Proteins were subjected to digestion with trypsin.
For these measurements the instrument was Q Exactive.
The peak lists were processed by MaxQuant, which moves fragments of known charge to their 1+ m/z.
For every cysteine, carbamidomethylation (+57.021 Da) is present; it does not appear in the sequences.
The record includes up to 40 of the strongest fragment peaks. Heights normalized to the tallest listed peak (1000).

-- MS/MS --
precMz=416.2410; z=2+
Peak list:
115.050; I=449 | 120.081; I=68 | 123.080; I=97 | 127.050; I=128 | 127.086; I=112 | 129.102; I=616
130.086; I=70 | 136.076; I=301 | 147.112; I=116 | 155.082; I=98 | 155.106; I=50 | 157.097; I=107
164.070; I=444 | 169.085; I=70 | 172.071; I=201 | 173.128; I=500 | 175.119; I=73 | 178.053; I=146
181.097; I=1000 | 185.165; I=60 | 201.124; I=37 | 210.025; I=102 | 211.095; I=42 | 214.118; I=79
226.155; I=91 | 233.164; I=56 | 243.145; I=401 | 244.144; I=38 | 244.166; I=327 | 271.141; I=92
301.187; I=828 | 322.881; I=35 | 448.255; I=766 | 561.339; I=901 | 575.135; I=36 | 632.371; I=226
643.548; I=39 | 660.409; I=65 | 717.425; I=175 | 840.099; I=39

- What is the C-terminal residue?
  Lysine (K)

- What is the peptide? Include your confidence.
  GGGVIFGPK
Conf.: 99%

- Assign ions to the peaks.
  147.112 = y1, 244.166 = y2, 301.187 = y3, 448.255 = y4, 561.339 = y5, 660.409 = y6, 717.425 = y7, 115.050 = b2, 172.071 = b3, 271.141 = b4, 129.102 = y1-H2O, 130.086 = y1-NH3, 226.155 = y2-H2O, 243.145 = a4, 127.086 = internal GP-CO, 155.082 = internal GP, 157.097 = internal GV, 214.118 = internal GGV, 120.081 = F immonium

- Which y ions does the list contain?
  y1, y2, y3, y4, y5, y6 and y7.

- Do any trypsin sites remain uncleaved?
  None present.

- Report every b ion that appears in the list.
  b2, b3 and b4.

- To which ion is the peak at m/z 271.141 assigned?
  Ion b4 is the peak at m/z 271.141: the first 4 residues (GGGV), charge 1+.